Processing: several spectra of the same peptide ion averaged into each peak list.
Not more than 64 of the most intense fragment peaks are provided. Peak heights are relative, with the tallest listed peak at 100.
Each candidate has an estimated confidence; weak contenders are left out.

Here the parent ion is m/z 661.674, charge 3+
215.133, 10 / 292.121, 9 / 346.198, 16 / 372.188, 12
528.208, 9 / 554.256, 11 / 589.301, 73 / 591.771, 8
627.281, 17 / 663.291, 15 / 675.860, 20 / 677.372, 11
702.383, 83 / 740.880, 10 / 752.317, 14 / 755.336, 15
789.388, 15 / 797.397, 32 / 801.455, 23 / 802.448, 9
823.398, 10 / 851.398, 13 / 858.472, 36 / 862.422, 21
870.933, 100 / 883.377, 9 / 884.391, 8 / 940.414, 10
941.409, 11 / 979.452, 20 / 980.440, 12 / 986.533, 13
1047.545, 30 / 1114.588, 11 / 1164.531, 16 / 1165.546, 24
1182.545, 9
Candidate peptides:
1) EIFNEHVQQGVLGWAQK (secure)
Molecular formula: C90H135N25O26
Calculated monoisotopic mass: 1982.0010 Da
Explained intensity: 75%
Bonds covered: 10 of 16
Identified fragments:
215.133, 10 [a2] / 292.121, 9 [unassigned] / 346.198, 16 [y3] / 372.188, 12 [b3-H2O]
528.208, 9 [internal-FNEH] / 554.256, 11 [b9-H2O++] / 589.301, 73 [y5] / 591.771, 8 [b10++]
627.281, 17 [unassigned] / 663.291, 15 [unassigned] / 675.860, 20 [y12++] / 677.372, 11 [unassigned]
702.383, 83 [y6] / 740.880, 10 [unassigned] / 752.317, 14 [b6-H2O] / 755.336, 15 [unassigned]
789.388, 15 [unassigned] / 797.397, 32 [y14++] / 801.455, 23 [y7] / 802.448, 9 [y7 13C]
823.398, 10 [unassigned] / 851.398, 13 [b7-H2O] / 858.472, 36 [y8] / 862.422, 21 [y15-NH3++]
870.933, 100 [y15++] / 883.377, 9 [unassigned] / 884.391, 8 [unassigned] / 940.414, 10 [unassigned]
941.409, 11 [unassigned] / 979.452, 20 [b8-H2O] / 980.440, 12 [b8-NH3] / 986.533, 13 [y9]
1047.545, 30 [unassigned] / 1114.588, 11 [y10] / 1164.531, 16 [b10-H2O] / 1165.546, 24 [unassigned]
1182.545, 9 [b10]

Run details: Taxonomy: Zea mays. Fragmentation: CID.